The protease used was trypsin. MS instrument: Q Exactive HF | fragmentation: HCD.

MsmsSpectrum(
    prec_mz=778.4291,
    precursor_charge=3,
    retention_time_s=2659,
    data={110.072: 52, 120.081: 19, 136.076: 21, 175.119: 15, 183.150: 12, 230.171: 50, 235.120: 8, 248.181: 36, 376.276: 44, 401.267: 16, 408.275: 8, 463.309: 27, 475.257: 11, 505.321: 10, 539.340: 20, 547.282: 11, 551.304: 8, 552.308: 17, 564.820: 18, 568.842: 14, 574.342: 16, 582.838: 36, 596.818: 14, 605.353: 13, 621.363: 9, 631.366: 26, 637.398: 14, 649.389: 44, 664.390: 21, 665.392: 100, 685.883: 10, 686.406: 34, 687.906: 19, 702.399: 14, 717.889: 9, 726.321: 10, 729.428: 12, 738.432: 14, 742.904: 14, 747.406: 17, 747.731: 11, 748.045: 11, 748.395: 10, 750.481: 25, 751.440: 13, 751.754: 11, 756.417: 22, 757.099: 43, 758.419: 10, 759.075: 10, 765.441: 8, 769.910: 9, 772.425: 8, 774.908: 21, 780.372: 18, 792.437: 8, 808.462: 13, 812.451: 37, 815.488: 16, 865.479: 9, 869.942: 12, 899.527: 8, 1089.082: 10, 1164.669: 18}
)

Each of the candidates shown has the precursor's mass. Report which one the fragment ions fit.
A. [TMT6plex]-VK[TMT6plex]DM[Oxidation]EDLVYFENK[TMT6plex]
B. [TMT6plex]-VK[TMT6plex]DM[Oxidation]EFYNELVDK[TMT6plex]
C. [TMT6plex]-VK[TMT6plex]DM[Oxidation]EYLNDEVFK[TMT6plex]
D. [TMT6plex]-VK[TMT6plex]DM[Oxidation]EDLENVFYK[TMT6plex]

D - [TMT6plex]-VK[TMT6plex]DM[Oxidation]EDLENVFYK[TMT6plex]. Matching b and y ions: 3 for A, 2 for B, 2 for C and 8 for D.

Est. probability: 99%
Matched peaks:
- immonium F, 120.08
- immonium Y, 136.08
- tag ion, 230.17
- y_1, 376.28
- b_3 2+, 401.27
- y_2, 539.34
- b_6 2+, 596.82
- y_3, 686.41
- b_8 2+, 717.89
- p-CH4SO 3+, 757.10
- p-H2O 3+, 772.43
- b_9 2+, 774.91
- y_5, 899.53